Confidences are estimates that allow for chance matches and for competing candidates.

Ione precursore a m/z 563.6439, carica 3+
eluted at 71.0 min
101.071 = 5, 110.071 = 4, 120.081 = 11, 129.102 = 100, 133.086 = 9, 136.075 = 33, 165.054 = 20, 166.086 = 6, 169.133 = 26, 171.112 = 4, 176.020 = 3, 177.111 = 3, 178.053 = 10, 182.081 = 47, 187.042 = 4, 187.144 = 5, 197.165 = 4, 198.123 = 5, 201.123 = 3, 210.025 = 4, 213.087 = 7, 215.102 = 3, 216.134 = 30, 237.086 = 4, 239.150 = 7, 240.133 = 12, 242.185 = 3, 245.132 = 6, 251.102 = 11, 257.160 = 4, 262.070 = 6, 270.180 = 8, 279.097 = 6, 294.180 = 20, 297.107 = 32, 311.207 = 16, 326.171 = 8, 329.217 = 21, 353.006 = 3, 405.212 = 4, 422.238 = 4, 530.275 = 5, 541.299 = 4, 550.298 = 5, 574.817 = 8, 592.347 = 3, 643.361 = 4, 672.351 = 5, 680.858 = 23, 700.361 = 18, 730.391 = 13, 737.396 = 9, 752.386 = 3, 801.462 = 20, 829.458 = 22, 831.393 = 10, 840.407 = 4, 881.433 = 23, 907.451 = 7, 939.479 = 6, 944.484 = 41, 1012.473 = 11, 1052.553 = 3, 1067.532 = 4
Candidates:
* SKLPDLKDAEAVQKF [confident, 99%]
Elemental formula: C76H125N19O24
Monoisotopic mass: 1687.9145 Da
Error: -2.7 ppm
Explained intensity: 24%
Bonds covered: 8 of 14
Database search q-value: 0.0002
Protein: Mitochondrial import receptor subunit TOM20 homolog (TOMM20, Q15388)
Residues: 55-69
Measured neutral mass: 1687.910 Da
Interpreted peaks:
ion	m/z
immonium Q	101.07
immonium F	120.08
y1	166.09
b2-H2O	198.12
b2	216.13
y2	294.18
b3-H2O	311.21
LPD internal	326.17
b3	329.22
y3-NH3	405.21
y3	422.24
b5	541.30
y10++	574.82
y5	592.35
y12++	680.86
y13++	737.40
y8	907.45
Another precursor seems to contribute: LMERLSVDY, 2+, precursor 563.28. Ions: y1 182.08, b2 245.13, y2 297.11, b4 530.28, b5 643.36, b6 730.39, b7 829.46, y7 881.43, b8 944.48, y8 1012.47

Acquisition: In terms of species, the sample is from Homo sapiens. For digestion, chymotrypsin was used. MS instrument: Q Exactive Plus | fragmentation: HCD.